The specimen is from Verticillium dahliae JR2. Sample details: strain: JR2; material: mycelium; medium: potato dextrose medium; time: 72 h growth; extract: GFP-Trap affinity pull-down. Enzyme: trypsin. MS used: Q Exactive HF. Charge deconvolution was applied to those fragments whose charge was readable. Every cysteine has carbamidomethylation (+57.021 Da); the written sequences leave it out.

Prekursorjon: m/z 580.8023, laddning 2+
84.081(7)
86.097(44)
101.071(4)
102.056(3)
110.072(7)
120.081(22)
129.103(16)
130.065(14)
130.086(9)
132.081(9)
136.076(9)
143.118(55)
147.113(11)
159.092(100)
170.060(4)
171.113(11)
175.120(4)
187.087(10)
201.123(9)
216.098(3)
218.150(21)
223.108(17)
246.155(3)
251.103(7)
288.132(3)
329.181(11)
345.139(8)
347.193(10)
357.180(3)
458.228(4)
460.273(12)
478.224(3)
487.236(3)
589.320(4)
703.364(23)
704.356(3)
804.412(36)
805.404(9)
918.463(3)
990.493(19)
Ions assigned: 147.113 is y1 | 218.150 is y2 | 347.193 is y3 | 460.273 is y4 | 589.320 is y5 | 703.364 is y6 | 804.412 is y7 | 990.493 is y8 | 171.113 is b2 | 129.103 is y1-H2O | 130.086 is y1-NH3 | 201.123 is y2-NH3 | 329.181 is y3-H2O | 487.236 is y8-NH3++ | 143.118 is a2 | 216.098 is int TN | 345.139 is int TNE | 357.180 is int NEL | 458.228 is int TNEL | 84.081 is imm. K-NH3 | 86.097 is imm. L/I | 102.056 is imm. E | 159.092 is imm. W
Best match: GLWTNELEAK (firm)
Monoisotopic mass: 1159.5873 Da
Precursor mass error: +2.3 ppm
Bond coverage: 8 of 9
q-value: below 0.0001
Protein match: Porphobilinogen deaminase (BJF96_g6748, A0A2J8BZ59)
Location: 75-84
Measured neutral mass: 1159.590 Da
Order not fixed by the main ion series: G1-L2